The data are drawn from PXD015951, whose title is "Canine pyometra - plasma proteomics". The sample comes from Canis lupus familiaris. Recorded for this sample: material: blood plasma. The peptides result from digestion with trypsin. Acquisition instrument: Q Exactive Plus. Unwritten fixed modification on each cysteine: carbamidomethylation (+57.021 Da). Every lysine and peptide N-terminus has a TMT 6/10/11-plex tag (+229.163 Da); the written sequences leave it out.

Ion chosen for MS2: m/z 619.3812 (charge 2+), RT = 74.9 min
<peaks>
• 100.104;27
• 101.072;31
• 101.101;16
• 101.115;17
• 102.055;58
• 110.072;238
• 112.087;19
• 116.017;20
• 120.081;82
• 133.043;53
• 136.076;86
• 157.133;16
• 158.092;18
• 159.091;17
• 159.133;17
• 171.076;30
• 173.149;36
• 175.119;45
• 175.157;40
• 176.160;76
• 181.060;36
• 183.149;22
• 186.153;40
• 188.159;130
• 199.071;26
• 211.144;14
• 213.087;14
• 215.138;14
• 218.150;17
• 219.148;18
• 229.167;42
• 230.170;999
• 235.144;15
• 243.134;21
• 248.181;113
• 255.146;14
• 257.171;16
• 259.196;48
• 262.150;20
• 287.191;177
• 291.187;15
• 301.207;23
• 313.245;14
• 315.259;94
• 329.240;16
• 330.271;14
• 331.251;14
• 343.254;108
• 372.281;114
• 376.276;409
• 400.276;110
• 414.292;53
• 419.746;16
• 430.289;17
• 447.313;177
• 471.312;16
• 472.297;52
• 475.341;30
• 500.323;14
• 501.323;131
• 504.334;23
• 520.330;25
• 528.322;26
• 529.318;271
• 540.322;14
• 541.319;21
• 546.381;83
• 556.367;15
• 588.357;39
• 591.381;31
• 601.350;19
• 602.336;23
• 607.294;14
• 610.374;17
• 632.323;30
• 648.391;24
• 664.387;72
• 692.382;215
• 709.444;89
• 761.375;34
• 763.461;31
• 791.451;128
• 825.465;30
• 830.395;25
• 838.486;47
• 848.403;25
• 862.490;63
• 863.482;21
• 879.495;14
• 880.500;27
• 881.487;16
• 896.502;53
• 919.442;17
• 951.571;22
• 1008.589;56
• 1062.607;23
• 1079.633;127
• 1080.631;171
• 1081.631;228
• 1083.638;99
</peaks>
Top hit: GLEYVAK
Confidence: 99%
Molecular formula: C52[13C]8H98N10[15N]2O15 | Monoisotopic mass: 1236.7484 Da | Share of listed intensity explained: 52% | Bonds covered: 6 of 6 | Organism: Canis lupus | Measured neutral mass: 1236.748 Da
Matched peaks: 376.276 is y1, 447.313 is y2, 546.381 is y3, 709.444 is y4, 838.486 is y5, 419.746 is y5^2, 951.571 is y6, 287.191 is b1, 400.276 is b2, 529.318 is b3, 692.382 is b4, 791.451 is b5, 862.490 is b6, 430.289 is y2-NH3, 259.196 is a1, 372.281 is a2, 501.323 is a3, 664.387 is a4, 610.374 is parent-H2O^2, 102.055 is imm. E, 136.076 is imm. Y, 230.170 is intact tag